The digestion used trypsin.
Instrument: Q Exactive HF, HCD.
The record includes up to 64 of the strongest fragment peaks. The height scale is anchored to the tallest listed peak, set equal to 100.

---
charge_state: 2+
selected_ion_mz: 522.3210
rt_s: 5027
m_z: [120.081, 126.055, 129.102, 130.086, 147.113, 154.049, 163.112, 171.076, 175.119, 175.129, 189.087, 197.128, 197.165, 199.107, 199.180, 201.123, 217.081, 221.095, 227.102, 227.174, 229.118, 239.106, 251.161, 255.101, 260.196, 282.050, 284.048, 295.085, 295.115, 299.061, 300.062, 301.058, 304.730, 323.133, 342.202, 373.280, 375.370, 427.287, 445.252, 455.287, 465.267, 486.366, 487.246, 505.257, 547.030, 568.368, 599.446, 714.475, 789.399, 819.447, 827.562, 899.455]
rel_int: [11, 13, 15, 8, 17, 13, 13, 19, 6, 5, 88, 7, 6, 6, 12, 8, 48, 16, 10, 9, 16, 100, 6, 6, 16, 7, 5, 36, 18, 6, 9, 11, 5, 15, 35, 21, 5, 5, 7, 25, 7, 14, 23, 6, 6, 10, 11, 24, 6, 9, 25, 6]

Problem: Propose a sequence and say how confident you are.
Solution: SEIDIILLK
Conf.: secure

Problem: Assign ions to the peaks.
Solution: y1-H2O (129.102), y1-NH3 (130.086), y1 (147.113), a2 (189.087), b2 (217.081), y2 (260.196), int(IDI) (342.202), y3 (373.280), int(IDII) (455.287), y4 (486.366), y5 (599.446), y6 (714.475), y7 (827.562)